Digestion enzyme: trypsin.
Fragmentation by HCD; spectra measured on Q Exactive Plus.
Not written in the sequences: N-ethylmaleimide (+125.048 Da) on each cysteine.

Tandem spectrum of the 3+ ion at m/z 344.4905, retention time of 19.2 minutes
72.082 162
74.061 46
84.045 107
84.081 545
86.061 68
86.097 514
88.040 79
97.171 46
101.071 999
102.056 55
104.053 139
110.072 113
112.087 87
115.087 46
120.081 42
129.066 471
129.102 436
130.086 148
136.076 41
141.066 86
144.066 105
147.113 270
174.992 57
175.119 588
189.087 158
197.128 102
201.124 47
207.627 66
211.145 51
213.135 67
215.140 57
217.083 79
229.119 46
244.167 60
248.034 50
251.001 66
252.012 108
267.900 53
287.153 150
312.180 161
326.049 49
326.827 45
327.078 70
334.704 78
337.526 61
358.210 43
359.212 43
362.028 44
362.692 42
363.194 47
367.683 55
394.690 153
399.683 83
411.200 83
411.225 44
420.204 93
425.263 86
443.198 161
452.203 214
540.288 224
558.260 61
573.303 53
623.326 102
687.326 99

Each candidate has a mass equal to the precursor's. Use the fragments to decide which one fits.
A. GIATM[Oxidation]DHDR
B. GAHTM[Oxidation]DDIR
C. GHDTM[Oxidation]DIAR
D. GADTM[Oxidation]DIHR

Option D. b and y ion matches: 1 for A, 3 for B, 1 for C and 9 for D.

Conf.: confident
Marked peaks: imm T (74.061); imm L/I (86.097); imm D (88.040); a2 (101.071); imm M (104.053); imm H (110.072); imm R-NH3 (112.087); b2 (129.066); y1 (175.119); int. DT-CO (189.087); int. DI-CO (201.124); y3^2+ (213.135); int. DT (217.083); int. DI (229.119); y2 (312.180); y6-CH4SO^2+ (362.692); y6^2+ (394.690); y7-CH4SO^2+ (420.204); y3 (425.263); y7-H2O^2+ (443.198); y7^2+ (452.203); y4 (540.288); y5-CH4SO (623.326); y5 (687.326)